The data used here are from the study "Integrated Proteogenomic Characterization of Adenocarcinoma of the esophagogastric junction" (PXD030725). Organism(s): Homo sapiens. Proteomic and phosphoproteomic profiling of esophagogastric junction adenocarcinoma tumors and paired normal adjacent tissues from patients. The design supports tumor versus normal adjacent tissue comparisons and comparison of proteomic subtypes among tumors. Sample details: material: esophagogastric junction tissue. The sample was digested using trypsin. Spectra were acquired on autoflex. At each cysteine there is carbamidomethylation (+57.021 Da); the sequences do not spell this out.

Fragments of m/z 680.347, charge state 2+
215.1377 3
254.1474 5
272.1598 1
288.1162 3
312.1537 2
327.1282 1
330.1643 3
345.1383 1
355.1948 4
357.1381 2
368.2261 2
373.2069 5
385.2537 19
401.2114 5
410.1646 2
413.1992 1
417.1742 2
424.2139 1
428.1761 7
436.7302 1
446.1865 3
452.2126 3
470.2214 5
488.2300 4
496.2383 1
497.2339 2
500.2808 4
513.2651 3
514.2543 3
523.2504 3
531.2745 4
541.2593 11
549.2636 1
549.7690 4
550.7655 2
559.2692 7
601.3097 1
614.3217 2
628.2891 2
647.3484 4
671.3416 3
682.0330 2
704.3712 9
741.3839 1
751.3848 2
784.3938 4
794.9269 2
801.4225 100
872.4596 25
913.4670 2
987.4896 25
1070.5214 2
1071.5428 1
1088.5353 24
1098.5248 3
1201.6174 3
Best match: GTITDAPGFDPLR, 99%
Explained intensity: 83%
Bond coverage: 9 of 12
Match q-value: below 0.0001
Source protein: Annexin A11 (ANXA11, P50995)
Residues: 192-204
Protein's organism: Homo sapiens
Peak labels: [(801.4225, "y7"), (872.4596, "y8"), (987.4896, "y9"), (1088.5353, "y10"), (385.2537, "y3"), (541.2593, "b6-H2O"), (704.3712, "y6"), (559.2692, "b6"), (401.2114, "y7²⁺"), (470.2214, "b5-H2O"), (254.1474, "b3-H2O"), (373.2069, "b4"), (500.2808, "y4"), (488.2300, "b5"), (355.1948, "b4-H2O"), (531.2745, "a6"), (647.3484, "y5"), (784.3938, "y7-NH3"), (330.1643, "internal ITD"), (1201.6174, "y11"), (671.3416, "precursor-H2O²⁺"), (288.1162, "internal TDA"), (215.1377, "internal TI"), (312.1537, "internal ITD-H2O"), (417.1742, "internal PGFD"), (1070.5214, "y10-H2O"), (368.2261, "y3-NH3"), (272.1598, "b3"), (601.3097, "y11²⁺"), (436.7302, "y8²⁺")]